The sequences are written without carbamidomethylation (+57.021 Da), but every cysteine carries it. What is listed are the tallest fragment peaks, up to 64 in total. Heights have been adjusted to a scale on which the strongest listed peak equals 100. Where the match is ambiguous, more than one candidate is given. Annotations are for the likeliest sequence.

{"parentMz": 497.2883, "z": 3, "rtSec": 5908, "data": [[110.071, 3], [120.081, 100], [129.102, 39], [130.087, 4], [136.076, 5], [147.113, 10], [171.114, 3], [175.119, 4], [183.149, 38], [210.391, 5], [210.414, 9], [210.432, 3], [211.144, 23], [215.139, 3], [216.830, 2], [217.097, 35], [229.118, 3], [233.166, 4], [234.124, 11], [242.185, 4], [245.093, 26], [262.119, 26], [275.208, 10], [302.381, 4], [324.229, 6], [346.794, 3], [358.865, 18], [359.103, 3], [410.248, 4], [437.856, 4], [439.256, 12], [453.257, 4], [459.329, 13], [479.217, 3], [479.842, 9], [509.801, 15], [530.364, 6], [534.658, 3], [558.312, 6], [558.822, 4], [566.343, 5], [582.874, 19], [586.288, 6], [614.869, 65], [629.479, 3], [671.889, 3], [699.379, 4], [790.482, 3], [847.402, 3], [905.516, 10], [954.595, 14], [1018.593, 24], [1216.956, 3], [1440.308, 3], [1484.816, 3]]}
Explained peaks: 147.11 is y1 +K; 275.21 is y2 +K; 459.33 is y4 +AL; 530.36 is y5 +A; 790.48 is y7 +M(ox)L; 905.52 is y8 +D; 453.26 is y8^2; 1018.59 is y9 +L; 509.80 is y9^2; 566.34 is y10^2 +I; 614.87 is y11^2 +P; 410.25 is y11^3; 671.89 is y12^2 +N; 262.12 is b2 +FN; 847.40 is b7; 129.10 is y1-H2O; 130.09 is y1-NH3; 954.60 is y9-CH4SO; 582.87 is y11-CH4SO^2; 245.09 is b2-NH3; 234.12 is a2; 183.15 is internal PI-CO; 211.14 is internal PI; 229.12 is internal LD; 242.19 is internal LK; 324.23 is internal PIL; 439.26 is internal PILD; 586.29 is internal PILDM(ox); 120.08 is Imm-F
Top hit: FNPILDM(ox)LAALKK
Reliability: almost certain
Modified residues: oxidation on M7
Calculated mass: 1488.8374 Da
Share of listed intensity explained: 77%
Bonds covered: 11 of 12
Source protein: Phosphorylase b kinase regulatory subunit beta (PHKB, Q93100)
Position in protein: 631-643
Measured neutral mass: 1488.843 Da
Order taken from the database: A10-L11

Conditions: Organism(s): Homo sapiens. Recorded for this sample: material: cultured breast cancer cells. enzyme=trypsin. The spectra were recorded with HCD fragmentation.